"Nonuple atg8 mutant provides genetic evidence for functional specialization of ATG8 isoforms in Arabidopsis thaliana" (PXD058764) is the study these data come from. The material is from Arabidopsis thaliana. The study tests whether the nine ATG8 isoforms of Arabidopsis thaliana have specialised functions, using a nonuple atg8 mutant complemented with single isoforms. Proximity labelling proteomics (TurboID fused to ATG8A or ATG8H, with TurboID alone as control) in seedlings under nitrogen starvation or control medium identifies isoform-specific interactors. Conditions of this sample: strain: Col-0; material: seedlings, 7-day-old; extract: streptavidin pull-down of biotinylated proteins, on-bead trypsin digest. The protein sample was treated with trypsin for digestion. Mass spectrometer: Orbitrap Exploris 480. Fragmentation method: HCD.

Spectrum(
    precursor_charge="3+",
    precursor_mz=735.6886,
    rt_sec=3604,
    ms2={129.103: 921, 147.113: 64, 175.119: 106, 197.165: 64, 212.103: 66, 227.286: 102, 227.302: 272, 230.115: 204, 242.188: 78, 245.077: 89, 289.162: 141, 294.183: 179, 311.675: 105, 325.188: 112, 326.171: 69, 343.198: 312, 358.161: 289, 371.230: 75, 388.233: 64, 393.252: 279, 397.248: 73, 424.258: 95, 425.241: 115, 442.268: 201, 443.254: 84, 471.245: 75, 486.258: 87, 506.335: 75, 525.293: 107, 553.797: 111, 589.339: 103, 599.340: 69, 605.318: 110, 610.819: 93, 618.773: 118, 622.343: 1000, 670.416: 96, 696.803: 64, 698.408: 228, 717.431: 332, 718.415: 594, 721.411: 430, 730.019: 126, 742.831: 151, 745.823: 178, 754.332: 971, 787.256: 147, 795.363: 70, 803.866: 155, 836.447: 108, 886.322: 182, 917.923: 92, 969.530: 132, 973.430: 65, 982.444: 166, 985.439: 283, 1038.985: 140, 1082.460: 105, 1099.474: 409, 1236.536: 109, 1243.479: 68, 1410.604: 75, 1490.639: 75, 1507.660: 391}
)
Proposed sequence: KLEDIVPSSHNC[Methylthio]DVPHVNR
ID confidence: almost certain
Other candidates: none
Mods: methylthio (MMTS) blocking on C12
Molecular formula: C92H149N29O30S2
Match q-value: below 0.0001
Observed mass: 2204.044 Da
Order taken from the database: none
Annotated peaks: 175.119 y1; 242.188 b2; 245.077 internal-ED; 289.162 y2; 311.675 y5 2+; 358.161 internal-LED; 371.230 b3; 388.233 y3; 397.248 internal-IVPS; 425.241 internal-DIVP; 471.245 internal-LEDI; 486.258 b4; 525.293 y4; 553.797 b10 2+; 599.340 b5; 605.318 y5-NH3; 610.819 b11 2+; 618.773 y10 2+; 622.343 y5; 670.416 a6; 696.803 y12-H2O 2+; 698.408 b6; 721.411 y6; 730.019 p-NH3 3+; 742.831 b13 2+; 745.823 y13-NH3 2+; 754.332 y13 2+; 803.866 y14 2+; 836.447 y7; 917.923 y16 2+; 969.530 b9; 973.430 y17-H2O 2+; 982.444 y17 2+; 985.439 y8; 1038.985 y18 2+; 1082.460 y9-NH3; 1099.474 y9; 1236.536 y10; 1410.604 y12; 1490.639 y13-NH3; 1507.660 y13